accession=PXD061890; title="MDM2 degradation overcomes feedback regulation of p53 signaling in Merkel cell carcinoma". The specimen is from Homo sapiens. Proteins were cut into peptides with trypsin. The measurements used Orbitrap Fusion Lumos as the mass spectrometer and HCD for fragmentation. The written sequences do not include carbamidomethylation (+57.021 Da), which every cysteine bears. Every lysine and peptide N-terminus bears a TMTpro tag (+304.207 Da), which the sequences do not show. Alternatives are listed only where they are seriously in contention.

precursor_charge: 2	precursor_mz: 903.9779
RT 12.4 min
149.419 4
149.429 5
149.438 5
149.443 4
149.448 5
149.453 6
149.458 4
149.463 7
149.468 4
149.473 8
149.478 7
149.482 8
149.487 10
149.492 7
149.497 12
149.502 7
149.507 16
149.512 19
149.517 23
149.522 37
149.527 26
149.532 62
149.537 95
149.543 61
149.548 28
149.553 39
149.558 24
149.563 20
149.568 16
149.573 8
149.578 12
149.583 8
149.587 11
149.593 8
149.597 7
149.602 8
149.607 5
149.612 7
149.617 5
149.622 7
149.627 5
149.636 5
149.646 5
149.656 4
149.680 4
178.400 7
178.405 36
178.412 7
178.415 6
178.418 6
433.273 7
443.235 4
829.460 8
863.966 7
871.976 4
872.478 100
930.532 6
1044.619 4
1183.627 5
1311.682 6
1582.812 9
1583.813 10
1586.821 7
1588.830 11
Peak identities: b1 at 433.273; b6 at 930.532; y4-CH4SO at 443.235; prec-CH4SO²⁺ at 871.976
Top hit: QQAANLIQEM[Oxidation]GQR (about even, 60%)
Neutral mass: 1805.941 Da